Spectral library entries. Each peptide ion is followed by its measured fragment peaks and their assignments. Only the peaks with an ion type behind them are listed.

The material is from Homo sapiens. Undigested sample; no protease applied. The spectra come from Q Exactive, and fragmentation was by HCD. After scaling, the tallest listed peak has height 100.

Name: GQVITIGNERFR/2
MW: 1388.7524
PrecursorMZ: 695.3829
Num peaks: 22
101.071 10 imm. Q
102.055 15 imm. E
120.081 29 imm. F
169.060 27 b2-NH3
175.119 37 y1
186.087 100 b2
285.156 67 b3
322.190 13 y2
478.286 11 y3
553.306 18 y9++
602.839 13 y10++
686.367 25 parent-H2O++
686.865 26 parent-NH3++
761.354 36 y6-NH3
778.384 16 y6
874.441 25 y7-NH3
891.470 13 y7
975.505 48 y8-NH3
992.514 26 y8
1088.569 19 y9-NH3
1105.589 12 y9
1187.642 14 y10-NH3
Reliability: 99%

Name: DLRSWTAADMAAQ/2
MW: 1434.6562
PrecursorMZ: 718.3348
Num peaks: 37
101.071 15 imm. Q
104.053 31 imm. M
115.087 4 AA-CO internal
130.050 44 y1-NH3
143.082 7 AA internal
147.077 100 y1
159.092 11 imm. W
173.092 4 TA internal
200.103 20 y2-H2O
201.087 17 y2-NH3
201.123 6 a2
218.114 53 y2
244.129 4 TAA internal
247.075 4 DM internal
258.108 7 AAD internal
271.141 6 y3-H2O
274.120 6 SW internal
289.149 5 y3
318.111 7 ADM internal
359.156 12 TAAD internal
385.219 5 b3
389.149 4 AADM internal
415.710 4 b7++
451.228 4 b8++
508.743 14 b9++
565.259 4 b10-H2O++
574.260 4 b10++
658.333 6 b5
759.379 8 b6
830.412 9 b7
901.451 16 b8
1016.480 77 b9
1147.521 17 b10
1190.562 18 a11
1218.559 26 b11
1261.602 19 a12
1289.597 19 b12
Reliability: 99%

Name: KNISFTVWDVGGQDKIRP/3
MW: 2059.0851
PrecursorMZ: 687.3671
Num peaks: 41
159.092 48 imm. W
200.139 13 NI-CO internal
201.123 10 IS internal
226.118 15 b2-NH3
228.134 9 NI internal
243.146 7 b2
272.171 17 y2
302.114 16 WD internal
318.145 11 SFT-H2O internal
336.156 10 SFT internal
338.219 10 b3-H2O
356.231 11 b3
385.256 10 y3
401.182 8 VWD internal
407.234 12 y7++
435.743 24 y8++
485.277 31 y9++
513.351 20 y4
542.792 10 y10++
590.328 7 b5
628.378 15 y5
635.833 18 y11++
673.368 10 b6-H2O
685.363 9 y12++
691.384 14 b6
735.892 7 y13++
772.434 9 b7-H2O
773.427 15 b7-NH3
790.443 34 b7
809.422 11 y14++
813.454 21 y7
852.937 16 y15++
853.437 22 y15++ M+1
870.480 100 y8
909.481 14 y16++
966.505 13 y17++
969.540 41 y9
1084.572 45 y10
1091.555 23 b9
1270.652 38 y11
1369.721 8 y12
Reliability: 99%

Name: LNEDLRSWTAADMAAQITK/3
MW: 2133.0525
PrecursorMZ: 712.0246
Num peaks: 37
147.113 20 y1
159.091 25 imm. W
173.092 18 TA internal
200.102 20 AQ internal
200.139 16 a2
211.108 33 b2-NH3
228.134 58 b2
244.093 14 NE internal
248.160 52 y2
258.108 14 AAD internal
271.140 27 AAQ internal
274.120 13 SW internal
318.112 14 ADM internal
361.244 35 y3
389.148 20 AADM internal
472.278 14 y4-NH3
489.304 22 y4
549.274 13 b9-H2O++
560.340 67 y5
631.377 100 y6
741.380 19 b6
762.417 64 y7
828.426 14 b7
831.934 45 y15++
877.442 88 y8
889.450 24 y16++
948.480 67 y9
953.971 40 y17++
997.476 11 b8-NH3
1010.995 38 y18++
1014.504 19 b8
1019.515 34 y10
1097.537 11 b9-H2O
1115.559 18 b9
1120.571 14 y11
1186.578 17 b10
1372.647 24 b12
Reliability: 99%

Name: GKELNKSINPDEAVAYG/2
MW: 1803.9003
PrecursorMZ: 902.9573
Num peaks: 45
136.076 48 imm. Y
171.112 12 AV internal
173.128 10 SI-CO internal
186.123 27 b2
201.123 8 SI internal
207.112 29 AY-CO internal
213.087 40 PD internal
235.107 30 AY internal
239.102 56 y2
242.150 8 AVA internal
310.140 12 y3
315.165 18 b3
316.114 8 DEA internal
342.129 47 PDE internal
413.166 63 PDEA internal
428.250 17 b4
456.173 12 NPDE internal
480.247 8 y5
512.235 29 PDEAV internal
525.269 11 b5-NH3
542.295 12 b5
583.272 22 PDEAVA internal
598.817 25 b11++
663.338 29 b12++
670.390 26 b6
689.852 16 b13-H2O++
690.347 26 b13-NH3++
698.856 100 b13++
739.391 10 b14-H2O++
739.877 11 b14-NH3++
740.387 11 b7-NH3
748.391 40 b14++
757.420 10 b7
774.904 8 b15-H2O++
775.405 14 b15-NH3++
783.906 31 b15++
821.375 10 y8
865.440 10 b16++
870.500 21 b8
967.520 11 b9-NH3
984.548 62 b9
1325.675 10 b12
1396.709 17 b13
1495.776 12 b14
1566.801 10 b15
Reliability: 99%

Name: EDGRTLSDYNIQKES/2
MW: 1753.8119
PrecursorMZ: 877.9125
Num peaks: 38
136.075 10 imm. Y
215.139 11 TL internal
217.082 19 a2
242.150 14 IQ internal
257.161 25 QK internal
278.114 10 YN internal
345.179 7 y3-H2O
363.187 90 y3
386.205 9 QKE internal
473.236 18 y4-H2O
474.222 17 y4-NH3
491.246 26 y4
576.252 25 b10++
632.793 18 b11++
672.335 11 b6
747.363 11 y13-NH3++
752.357 12 b13-NH3++
755.876 41 y13++
759.361 12 b7
760.874 10 b13++
816.382 32 b14-H2O++
825.389 75 b14++
856.385 12 b8-H2O
868.904 52 parent-H2O++
874.389 66 b8
881.434 18 y7
1037.454 19 b9
1065.484 8 y9-H2O
1133.488 14 b10-H2O
1151.495 77 b10
1246.557 12 b11-H2O
1247.570 12 b11-H2O M+1
1264.575 72 b11
1364.642 19 a12
1374.618 15 b12-H2O
1375.602 10 b12-NH3
1392.641 100 b12
1520.722 10 b13
Reliability: 99%